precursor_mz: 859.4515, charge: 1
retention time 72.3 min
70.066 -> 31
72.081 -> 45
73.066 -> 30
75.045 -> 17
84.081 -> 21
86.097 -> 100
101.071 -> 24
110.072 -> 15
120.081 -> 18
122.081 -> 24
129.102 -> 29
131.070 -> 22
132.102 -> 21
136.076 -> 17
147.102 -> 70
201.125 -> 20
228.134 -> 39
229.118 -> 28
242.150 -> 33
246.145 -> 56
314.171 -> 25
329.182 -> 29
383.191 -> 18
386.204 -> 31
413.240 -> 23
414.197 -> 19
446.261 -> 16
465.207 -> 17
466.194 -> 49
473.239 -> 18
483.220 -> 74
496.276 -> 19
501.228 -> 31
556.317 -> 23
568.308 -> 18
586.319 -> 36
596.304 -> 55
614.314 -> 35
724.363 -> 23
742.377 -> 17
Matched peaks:
Imm-L/I: 86.097
b5-H2O: 483.220
y2: 246.145
b6-H2O: 596.304
Imm-V: 72.081
y2-H2O: 228.134
a6: 586.319
b6: 614.314
b2: 242.150
b5: 501.228
a4: 386.204
internal SIQ: 329.182
Imm-Q: 101.071
b7-H2O: 724.363
internal SI: 201.125
b4: 414.197
a5: 473.239
b7: 742.377
y4: 446.261
Hits:
* LQGDSIQV, 70%
* GEGGLSLQV, 20%
Another sequence also explains some of the peaks.
Measured neutral mass: 858.444 Da

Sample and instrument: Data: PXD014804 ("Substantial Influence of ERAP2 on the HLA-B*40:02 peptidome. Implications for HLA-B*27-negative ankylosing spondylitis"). The sample originates from Homo sapiens. Protease treatment was omitted before the peptides were measured. Recorded with HCD fragmentation (instrument: Q Exactive).